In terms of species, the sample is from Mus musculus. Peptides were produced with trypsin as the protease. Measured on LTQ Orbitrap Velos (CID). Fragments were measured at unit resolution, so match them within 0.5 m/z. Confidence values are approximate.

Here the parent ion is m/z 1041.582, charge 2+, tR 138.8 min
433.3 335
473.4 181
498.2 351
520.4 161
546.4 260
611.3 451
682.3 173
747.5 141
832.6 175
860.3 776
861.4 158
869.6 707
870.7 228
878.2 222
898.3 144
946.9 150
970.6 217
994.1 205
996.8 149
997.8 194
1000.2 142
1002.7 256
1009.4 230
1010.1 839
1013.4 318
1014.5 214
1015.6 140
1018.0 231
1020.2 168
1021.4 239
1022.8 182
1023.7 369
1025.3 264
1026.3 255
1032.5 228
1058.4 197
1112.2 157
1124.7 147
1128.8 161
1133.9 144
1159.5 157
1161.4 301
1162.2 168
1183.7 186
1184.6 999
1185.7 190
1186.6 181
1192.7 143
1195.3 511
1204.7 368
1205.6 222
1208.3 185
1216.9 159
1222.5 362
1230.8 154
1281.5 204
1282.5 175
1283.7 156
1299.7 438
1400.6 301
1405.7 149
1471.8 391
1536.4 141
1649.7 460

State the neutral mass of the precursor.
The calculation (m/z − 1.00728) × 2 returns 2081.149 Da.

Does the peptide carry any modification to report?
Yes: N-ethylmaleimide on C1 and a TMT 6/10/11-plex tag on K17.

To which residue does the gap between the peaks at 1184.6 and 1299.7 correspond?
For a gap of 115.1, the match is aspartate (D), with residue mass 115.0.

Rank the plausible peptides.
C[Nethylmaleimide]VVALATDPNILNLSGK[TMT6plex] [very high]

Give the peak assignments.
433.3 [y2+ +GK[TMT6plex]], 520.4 [y3+ +S], 747.5 [y5+ +NL], 860.3 [y6+ +L], 1184.6 [y9+ +PNI], 1299.7 [y10+ +D], 1400.6 [y11+ +T], 1471.8 [y12+ +A], 878.2 [y15++ +VAL], 498.2 [b4+], 611.3 [b5+ +L], 682.3 [b6+ +A], 898.3 [b8+ +TD], 1222.5 [b11+ +PNI], 1649.7 [b15+], 1032.5 [precursor-H2O++], 861.4 [y6+ iso1], 1185.7 [y9+ iso1]